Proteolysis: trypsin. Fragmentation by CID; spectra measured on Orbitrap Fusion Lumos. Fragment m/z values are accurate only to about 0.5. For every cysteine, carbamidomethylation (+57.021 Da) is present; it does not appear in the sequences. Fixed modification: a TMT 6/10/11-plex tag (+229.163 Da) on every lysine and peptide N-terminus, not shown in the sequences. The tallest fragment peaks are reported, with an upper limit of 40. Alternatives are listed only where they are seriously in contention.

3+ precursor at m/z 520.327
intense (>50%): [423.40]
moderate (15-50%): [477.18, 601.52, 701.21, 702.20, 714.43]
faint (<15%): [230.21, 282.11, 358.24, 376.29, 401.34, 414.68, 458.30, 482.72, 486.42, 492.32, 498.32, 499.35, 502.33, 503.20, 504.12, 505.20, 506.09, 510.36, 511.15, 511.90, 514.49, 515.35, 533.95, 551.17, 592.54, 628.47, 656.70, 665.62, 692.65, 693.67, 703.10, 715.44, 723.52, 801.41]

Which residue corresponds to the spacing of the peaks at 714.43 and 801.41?
The gap comes to 86.98. The residue that fits is serine (S), residue mass 87.03.

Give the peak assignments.
y1 = 376.29, y5^2 = 423.40, y9^2 = 601.52, b3 = 486.42, b5 = 714.43, b6 = 801.41, y3-NH3 = 628.47, b5 isotope = 715.44

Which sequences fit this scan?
{"QAGIDSLLRK": "firm, 99%"}

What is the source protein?
Trafficking protein particle complex subunit 4 (Trappc4, Q9ES56), residues 163 to 172.

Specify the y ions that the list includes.
y1, y5 and y9.

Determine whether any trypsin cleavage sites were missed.
The enzyme failed to cut after R9, giving a count of 1.

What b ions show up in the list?
b3, b5 and b6.